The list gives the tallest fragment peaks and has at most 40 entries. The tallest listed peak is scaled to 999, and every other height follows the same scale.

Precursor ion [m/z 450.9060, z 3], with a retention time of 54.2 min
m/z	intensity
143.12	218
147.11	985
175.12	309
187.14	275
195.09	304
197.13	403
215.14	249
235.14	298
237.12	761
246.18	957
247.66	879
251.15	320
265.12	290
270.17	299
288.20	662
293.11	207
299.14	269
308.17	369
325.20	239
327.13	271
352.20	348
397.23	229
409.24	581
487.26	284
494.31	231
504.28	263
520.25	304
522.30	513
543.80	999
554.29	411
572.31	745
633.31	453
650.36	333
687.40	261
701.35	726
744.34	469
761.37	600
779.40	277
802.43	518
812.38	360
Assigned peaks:
  147.11 y1
  187.14 a2
  197.13 b2-H2O
  215.14 b2
  246.18 y2
  308.17 int(LHG)
  352.20 b3
  409.24 y3
  494.31 a5
  522.30 b5
  554.29 y4-H2O
  572.31 y4
  650.36 b6
  701.35 y5
  779.40 b7
  812.38 y6-NH3
Candidate sequences:
1. TLHGLQQ(deam)YYVK	secure
Mods: deamidation on Q7
Chemical formula: C63H95N15O18
Share of listed intensity explained: 44%
Bonds covered: 8 of 10
Neutral mass: 1349.696 Da

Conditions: Derived from Homo sapiens. Sample details: strain: NB4; material: cells; medium: RPMI-1640; method: label-free nanoLC-MS/MS, Q Exactive, Top10 HCD. Fragment ions were generated by HCD.